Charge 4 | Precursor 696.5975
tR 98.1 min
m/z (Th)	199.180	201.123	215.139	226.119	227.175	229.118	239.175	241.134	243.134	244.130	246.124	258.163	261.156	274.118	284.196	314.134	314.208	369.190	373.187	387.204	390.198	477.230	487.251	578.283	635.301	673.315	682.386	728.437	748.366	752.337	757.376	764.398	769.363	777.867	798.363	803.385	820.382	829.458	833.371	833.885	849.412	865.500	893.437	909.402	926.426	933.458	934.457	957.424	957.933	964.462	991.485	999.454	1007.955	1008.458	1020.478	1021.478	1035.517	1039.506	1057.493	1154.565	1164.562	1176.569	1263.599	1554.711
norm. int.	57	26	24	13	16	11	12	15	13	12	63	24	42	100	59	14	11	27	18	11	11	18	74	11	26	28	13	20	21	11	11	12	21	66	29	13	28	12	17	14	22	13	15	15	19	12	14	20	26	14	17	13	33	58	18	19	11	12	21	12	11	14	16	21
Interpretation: AVIISWVTTEEPGHSHIQYGTSENK
Reliability: 0.99
Precursor error: +1.7 ppm; Intensity explained: 44%; Measured neutral mass: 2782.361 Da; Residues whose order the peaks leave open: A1-I3, I4-W6, T9-E11, P12-H14, N24-K25
Explained peaks: y(2) (261.156); y(3) (390.198); y(4) (477.230); y(5) (578.283); y(6) (635.301); y(7) (798.363); y(8) (926.426); y(9) (1039.506); y(10) (1176.569); y(11) (1263.599); y(14) (1554.711); y(14)++ (777.867); y(17)++ (957.424); y(18)++ (1007.955); y(19)++ (1057.493); b(3) (284.196); y(2)-NH3 (244.130); y(8)-NH3 (909.402); y(14)-NH3++ (769.363); y(15)-NH3++ (833.885); y(18)-NH3++ (999.454); int(IIS) (314.208); int(ISW-H2O) (369.190); int(SWV) (373.187); int(ISW) (387.204); y(17)++ isotope (957.933); y(18)++ isotope (1008.458)

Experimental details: The biological source of the sample is Glycine max. Sample details: material: leaf; setting: growth chamber, vermiculite; time: 28 days after planting. Enzymatic digestion was performed using trypsin. Data were collected on Q Exactive HF.